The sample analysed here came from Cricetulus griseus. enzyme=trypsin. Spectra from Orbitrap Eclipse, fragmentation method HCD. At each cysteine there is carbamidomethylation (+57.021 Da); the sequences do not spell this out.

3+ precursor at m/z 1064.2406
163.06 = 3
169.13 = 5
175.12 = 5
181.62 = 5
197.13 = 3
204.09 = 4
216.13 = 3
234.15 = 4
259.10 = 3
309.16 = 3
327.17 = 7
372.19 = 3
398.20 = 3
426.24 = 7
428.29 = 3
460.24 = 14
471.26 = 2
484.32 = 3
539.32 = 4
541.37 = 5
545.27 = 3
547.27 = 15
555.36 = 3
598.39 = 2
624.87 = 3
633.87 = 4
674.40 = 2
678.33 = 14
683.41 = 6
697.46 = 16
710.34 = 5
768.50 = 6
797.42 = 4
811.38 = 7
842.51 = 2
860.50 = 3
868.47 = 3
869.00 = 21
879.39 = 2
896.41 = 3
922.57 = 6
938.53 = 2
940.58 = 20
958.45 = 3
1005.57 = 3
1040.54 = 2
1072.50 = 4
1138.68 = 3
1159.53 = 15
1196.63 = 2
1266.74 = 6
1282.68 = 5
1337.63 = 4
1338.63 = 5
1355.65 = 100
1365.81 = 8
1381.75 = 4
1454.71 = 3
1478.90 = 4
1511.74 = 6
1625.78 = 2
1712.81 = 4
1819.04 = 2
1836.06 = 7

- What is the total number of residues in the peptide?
  31 amino acid residues.

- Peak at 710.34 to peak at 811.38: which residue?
  That is a gap of 101.04, so it matches threonine (T) (residue mass 101.05).

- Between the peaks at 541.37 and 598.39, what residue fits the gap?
  The observed gap, 57.02, agrees with the residue mass of glycine (G), 57.02.

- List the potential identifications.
  - KVTVLGVATAPTQVLSNGVPVSNFTYSPESK: secure

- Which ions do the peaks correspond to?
  234.15 [y2]; 460.24 [y4]; 547.27 [y5]; 710.34 [y6]; 811.38 [y7]; 958.45 [y8]; 1072.50 [y9]; 1159.53 [y10]; 1355.65 [y12]; 678.33 [y12 2+]; 1454.71 [y13]; 1511.74 [y14]; 1625.78 [y15]; 1712.81 [y16]; 428.29 [b4]; 541.37 [b5]; 598.39 [b6]; 697.46 [b7]; 768.50 [b8]; 940.58 [b10]; 1138.68 [b12]; 1266.74 [b13]; 633.87 [b13 2+]; 1365.81 [b14]; 683.41 [b14 2+]; 1478.90 [b15]; 869.00 [b18 2+]; 1836.06 [b19]; 216.13 [y2-H2O]; 1337.63 [y12-H2O]; 1338.63 [y12-NH3]; 922.57 [b10-H2O]; 624.87 [b13-H2O 2+]; 674.40 [b14-H2O 2+]; 1819.04 [b19-NH3]; 169.13 [int VP-CO]; 197.13 [int VP]; 259.10 [int SNG]; 309.16 [int PTQ-H2O]; 327.17 [int PTQ]; 372.19 [int LSNG]; 398.20 [int APTQ]; 426.24 [int PTQV]; 539.32 [int PTQVL]; 545.27 [int PVSNF]

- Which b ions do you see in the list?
  b4, b5, b6, b7, b8, b10, b12, b13, b14, b15, b18 and b19.

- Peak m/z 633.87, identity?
  m/z 633.87 = b13 2+; the first 13 residues (KVTVLGVATAPTQ), charge 2+.